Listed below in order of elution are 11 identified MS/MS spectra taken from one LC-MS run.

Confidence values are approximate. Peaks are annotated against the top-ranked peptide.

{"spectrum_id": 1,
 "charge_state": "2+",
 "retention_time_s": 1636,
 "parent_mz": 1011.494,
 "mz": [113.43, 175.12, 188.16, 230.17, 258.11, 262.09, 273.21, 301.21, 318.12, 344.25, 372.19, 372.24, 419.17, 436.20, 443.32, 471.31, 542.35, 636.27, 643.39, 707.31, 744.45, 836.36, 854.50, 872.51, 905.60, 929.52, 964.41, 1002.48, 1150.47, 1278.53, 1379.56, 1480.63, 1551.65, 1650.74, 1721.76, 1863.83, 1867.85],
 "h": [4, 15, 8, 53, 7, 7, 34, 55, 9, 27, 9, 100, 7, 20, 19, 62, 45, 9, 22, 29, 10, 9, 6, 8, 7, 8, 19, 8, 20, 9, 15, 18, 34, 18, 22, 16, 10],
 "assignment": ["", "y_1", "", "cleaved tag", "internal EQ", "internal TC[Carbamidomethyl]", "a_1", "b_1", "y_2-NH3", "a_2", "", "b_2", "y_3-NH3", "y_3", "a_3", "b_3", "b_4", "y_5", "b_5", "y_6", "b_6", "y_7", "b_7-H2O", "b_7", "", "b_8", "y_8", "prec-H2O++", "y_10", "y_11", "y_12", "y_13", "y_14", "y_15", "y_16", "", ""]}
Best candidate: [TMT6plex]-AAVATTQGEQEAAETC[Carbamidomethyl]R, probability 99%

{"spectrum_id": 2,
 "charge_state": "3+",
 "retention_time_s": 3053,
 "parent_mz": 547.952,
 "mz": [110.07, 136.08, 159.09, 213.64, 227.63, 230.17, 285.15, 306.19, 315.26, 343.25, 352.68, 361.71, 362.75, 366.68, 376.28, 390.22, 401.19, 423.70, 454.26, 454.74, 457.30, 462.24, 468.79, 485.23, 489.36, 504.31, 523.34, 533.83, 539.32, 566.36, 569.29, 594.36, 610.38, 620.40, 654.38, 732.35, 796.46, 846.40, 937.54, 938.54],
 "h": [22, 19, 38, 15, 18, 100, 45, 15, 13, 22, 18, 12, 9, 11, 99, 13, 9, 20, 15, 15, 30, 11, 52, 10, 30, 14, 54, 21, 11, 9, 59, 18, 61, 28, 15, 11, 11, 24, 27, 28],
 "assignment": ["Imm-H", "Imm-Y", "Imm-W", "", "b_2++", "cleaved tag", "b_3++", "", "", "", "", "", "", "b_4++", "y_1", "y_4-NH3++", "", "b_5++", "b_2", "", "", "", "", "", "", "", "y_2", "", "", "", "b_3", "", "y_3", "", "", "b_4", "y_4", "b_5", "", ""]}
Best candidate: [TMT6plex]-SHDYNWSFK[TMT6plex], probability 99%

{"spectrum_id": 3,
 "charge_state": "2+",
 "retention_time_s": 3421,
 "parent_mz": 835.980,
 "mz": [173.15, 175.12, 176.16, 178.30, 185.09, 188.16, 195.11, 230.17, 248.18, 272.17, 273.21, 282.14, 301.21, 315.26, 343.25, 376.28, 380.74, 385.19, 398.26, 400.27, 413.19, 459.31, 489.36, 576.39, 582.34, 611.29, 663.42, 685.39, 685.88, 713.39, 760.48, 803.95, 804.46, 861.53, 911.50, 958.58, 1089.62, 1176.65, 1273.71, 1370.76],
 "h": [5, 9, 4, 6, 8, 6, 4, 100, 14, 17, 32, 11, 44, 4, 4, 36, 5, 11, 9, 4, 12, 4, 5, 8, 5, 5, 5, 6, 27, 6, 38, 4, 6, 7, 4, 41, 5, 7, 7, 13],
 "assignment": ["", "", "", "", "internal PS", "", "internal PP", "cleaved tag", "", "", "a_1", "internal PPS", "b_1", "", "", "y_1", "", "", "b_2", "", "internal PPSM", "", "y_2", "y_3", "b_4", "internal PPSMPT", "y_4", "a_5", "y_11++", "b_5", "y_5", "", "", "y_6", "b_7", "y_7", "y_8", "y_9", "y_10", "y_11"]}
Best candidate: [TMT6plex]-APPSMPTPSSLK[TMT6plex], probability 99%

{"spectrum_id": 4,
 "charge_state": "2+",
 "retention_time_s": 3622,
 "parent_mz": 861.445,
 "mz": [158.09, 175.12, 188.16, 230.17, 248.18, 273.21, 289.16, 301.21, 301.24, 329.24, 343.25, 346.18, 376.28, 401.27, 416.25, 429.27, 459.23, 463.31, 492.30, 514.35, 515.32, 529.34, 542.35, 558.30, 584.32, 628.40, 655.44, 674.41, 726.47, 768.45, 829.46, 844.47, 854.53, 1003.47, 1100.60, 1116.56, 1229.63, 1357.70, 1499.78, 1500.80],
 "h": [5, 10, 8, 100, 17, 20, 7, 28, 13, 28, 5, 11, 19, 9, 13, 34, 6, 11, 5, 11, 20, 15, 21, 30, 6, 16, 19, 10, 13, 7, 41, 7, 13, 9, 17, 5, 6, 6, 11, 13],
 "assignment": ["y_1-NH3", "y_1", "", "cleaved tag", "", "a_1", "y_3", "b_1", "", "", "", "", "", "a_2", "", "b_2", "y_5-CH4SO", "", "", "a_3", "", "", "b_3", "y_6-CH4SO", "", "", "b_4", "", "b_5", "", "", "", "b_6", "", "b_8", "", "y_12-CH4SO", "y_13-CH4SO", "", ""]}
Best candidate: [TMT6plex]-AQLLAQMDVSM[Oxidation]GGR, probability 95%

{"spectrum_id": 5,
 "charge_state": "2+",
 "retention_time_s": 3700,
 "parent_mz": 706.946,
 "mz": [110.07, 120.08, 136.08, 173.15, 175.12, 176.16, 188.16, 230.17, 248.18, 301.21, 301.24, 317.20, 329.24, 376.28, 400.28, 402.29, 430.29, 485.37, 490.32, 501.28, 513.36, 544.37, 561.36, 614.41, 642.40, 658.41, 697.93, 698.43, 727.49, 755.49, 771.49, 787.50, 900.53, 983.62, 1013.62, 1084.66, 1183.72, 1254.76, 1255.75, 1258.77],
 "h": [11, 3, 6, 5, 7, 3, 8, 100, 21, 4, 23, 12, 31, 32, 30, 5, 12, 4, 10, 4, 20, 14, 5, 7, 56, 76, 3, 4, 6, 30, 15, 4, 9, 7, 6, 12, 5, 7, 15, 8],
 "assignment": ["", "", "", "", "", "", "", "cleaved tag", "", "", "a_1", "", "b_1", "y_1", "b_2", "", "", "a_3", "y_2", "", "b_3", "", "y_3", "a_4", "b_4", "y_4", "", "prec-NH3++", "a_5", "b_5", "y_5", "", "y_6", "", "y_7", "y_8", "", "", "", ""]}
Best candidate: [TMT6plex]-VALELPANK[TMT6plex], probability 99%

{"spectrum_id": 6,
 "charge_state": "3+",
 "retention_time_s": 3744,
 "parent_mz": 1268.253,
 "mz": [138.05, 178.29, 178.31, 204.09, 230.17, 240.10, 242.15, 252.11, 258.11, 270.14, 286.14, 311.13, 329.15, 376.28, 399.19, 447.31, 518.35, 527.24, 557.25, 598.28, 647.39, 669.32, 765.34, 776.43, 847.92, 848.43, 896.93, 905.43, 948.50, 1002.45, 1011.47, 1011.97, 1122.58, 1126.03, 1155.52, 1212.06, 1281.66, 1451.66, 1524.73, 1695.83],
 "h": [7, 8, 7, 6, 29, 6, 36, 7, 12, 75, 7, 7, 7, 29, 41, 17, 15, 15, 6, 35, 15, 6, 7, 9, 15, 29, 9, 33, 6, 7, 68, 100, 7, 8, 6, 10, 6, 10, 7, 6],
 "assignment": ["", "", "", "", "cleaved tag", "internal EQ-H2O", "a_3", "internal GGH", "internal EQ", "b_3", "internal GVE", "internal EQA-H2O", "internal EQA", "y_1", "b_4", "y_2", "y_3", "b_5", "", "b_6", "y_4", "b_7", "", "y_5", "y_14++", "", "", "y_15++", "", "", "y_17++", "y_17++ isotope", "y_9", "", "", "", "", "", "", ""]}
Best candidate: [Acetyl]-AGVEQAASFGGHLNGDLDPDDREEGTSSTAEEAAK[TMT6plex], probability 90%

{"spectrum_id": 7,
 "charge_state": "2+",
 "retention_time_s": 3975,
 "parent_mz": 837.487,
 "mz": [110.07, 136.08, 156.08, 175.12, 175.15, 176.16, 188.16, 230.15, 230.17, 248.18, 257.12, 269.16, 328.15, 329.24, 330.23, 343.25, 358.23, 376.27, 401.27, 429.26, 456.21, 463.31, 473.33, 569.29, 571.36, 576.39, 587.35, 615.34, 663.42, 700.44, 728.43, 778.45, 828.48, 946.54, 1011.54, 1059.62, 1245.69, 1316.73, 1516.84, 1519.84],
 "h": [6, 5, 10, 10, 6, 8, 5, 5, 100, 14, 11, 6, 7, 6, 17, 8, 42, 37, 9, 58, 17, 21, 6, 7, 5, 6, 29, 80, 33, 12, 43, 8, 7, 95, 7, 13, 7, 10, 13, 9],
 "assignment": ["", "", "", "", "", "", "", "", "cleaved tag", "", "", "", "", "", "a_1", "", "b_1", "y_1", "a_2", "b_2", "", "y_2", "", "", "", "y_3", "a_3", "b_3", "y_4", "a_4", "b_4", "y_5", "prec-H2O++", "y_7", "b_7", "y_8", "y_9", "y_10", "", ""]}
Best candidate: [TMT6plex]-QAWIPADSLSK[TMT6plex], probability 99%

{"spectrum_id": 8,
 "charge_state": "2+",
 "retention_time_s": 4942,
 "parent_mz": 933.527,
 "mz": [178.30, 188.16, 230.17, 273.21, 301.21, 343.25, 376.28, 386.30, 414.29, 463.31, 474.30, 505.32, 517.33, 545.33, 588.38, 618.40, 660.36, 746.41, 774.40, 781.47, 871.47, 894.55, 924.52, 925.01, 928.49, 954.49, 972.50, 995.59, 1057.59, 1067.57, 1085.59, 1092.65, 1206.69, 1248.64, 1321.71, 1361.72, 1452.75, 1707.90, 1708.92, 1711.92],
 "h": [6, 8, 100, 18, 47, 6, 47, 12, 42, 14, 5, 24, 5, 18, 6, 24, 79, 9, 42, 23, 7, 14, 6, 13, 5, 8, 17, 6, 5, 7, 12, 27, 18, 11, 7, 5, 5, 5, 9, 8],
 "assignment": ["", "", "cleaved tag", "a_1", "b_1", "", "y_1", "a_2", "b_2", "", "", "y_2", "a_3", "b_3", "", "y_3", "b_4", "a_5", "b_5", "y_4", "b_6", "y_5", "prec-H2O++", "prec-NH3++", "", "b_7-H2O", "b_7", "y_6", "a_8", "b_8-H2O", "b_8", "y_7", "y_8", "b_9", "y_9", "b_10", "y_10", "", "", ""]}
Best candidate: [TMT6plex]-ALMDNPTLYLEK[TMT6plex], probability 99%

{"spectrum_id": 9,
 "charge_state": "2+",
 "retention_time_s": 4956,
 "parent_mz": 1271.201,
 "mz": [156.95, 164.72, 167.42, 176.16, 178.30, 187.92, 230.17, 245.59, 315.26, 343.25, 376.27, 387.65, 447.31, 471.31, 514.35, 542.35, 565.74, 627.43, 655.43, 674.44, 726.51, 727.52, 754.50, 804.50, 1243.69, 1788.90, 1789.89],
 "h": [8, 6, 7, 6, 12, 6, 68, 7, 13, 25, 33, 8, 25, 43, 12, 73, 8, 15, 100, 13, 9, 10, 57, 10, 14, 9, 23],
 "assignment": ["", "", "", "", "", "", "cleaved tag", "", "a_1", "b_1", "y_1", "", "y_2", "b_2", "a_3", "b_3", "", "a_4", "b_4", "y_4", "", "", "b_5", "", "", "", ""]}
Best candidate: [TMT6plex]-LQALVPSAEC[Carbamidomethyl]PITEENLAK[TMT6plex], probability 99%

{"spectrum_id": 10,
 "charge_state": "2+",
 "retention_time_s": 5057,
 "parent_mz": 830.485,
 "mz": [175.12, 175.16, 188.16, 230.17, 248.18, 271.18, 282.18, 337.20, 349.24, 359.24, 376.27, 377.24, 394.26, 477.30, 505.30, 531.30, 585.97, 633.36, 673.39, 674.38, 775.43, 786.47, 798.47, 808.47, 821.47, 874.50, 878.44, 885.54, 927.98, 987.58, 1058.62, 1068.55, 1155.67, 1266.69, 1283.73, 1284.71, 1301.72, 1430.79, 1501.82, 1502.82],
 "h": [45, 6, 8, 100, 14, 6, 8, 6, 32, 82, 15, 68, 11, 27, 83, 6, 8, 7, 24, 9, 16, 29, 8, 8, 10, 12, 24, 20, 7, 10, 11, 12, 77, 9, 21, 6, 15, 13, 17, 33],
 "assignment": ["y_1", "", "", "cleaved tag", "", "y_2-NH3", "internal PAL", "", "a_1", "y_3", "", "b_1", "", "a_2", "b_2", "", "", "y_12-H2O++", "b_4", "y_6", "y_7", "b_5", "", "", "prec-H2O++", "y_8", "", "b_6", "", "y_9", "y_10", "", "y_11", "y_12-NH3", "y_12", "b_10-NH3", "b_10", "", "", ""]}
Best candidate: [TMT6plex]-FQPALVTTVDALR, probability 99%

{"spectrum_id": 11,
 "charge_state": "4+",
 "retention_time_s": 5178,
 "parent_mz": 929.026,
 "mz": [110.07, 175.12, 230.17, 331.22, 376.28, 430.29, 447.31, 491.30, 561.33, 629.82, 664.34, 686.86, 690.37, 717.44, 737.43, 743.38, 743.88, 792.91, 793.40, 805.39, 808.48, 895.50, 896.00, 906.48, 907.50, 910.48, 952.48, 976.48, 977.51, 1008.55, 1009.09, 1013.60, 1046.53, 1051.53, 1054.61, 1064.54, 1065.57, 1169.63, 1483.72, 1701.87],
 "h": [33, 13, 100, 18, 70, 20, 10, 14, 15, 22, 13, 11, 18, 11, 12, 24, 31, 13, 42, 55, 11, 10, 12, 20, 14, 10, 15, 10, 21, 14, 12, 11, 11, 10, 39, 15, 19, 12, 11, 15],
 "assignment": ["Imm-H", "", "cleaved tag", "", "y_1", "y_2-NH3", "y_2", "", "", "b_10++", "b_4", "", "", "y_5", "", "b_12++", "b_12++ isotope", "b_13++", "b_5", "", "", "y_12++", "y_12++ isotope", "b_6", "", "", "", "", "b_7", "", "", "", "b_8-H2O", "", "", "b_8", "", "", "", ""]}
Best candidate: [TMT6plex]-AYAEELASHGLNVILISQEEEK[TMT6plex]LQAAAK[TMT6plex], probability 90%

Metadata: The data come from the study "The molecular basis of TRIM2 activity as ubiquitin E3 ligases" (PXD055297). Organisms in this study: Homo sapiens and Mus musculus. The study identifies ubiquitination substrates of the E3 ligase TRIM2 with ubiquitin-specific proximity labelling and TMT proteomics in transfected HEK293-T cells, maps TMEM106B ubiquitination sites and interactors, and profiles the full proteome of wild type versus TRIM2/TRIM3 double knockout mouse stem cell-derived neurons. Conditions of this sample: method: TMT isobaric labelling, high pH reversed-phase fractionation, nanoLC-MS/MS DDA; fraction: fraction 3. Digestion enzyme: trypsin. Peptides were fragmented with HCD.